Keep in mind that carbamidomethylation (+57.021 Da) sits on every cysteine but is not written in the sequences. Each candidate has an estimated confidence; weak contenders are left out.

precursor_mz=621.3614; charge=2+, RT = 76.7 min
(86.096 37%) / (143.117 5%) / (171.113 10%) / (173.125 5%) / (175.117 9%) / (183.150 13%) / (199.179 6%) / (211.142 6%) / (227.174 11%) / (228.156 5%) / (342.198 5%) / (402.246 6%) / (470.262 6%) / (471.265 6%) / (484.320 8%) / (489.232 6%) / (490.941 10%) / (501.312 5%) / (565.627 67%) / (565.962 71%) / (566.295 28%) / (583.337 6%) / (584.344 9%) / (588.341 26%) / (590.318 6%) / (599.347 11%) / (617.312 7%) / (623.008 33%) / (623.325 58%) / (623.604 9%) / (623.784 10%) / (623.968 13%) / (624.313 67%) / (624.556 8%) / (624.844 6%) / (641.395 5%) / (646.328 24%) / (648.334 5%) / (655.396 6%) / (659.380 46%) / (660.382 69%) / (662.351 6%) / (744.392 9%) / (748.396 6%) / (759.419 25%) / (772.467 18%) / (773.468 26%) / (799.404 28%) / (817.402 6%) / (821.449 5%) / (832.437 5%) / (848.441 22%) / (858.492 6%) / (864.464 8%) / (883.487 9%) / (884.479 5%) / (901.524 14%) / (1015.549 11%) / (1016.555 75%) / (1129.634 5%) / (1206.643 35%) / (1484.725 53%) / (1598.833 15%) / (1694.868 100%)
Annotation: y1 +R (175.117) | y4 +AGV (402.246) | y5 +V (501.312) | y6 +S (588.341) | y7 +A (659.380) | y8 +L (772.467) | y10 +DQ (1015.549) | b2 +LL (227.174) | b3 +D (342.198) | b4 +Q (470.262) | b5 +L (583.337) | y9-NH3 (883.487) | a2 (199.179) | immonium L/I (86.096)
Best hit: LLDQLASVAGVR (firm, 99%)
Modifications: none; Calculated monoisotopic mass: 1240.7139 Da; Share of listed intensity explained: 16%; Bond coverage: 8 of 11

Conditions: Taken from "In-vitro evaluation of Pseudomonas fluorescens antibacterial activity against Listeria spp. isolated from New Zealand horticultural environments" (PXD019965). Sample: Pseudomonas fluorescens. The sample: material: cells; medium: BHI broth; time: 24 h growth; extract: whole-cell lysate, tryptic digest. Digestion of the proteins employed trypsin. For these measurements the instrument was TripleTOF 6600.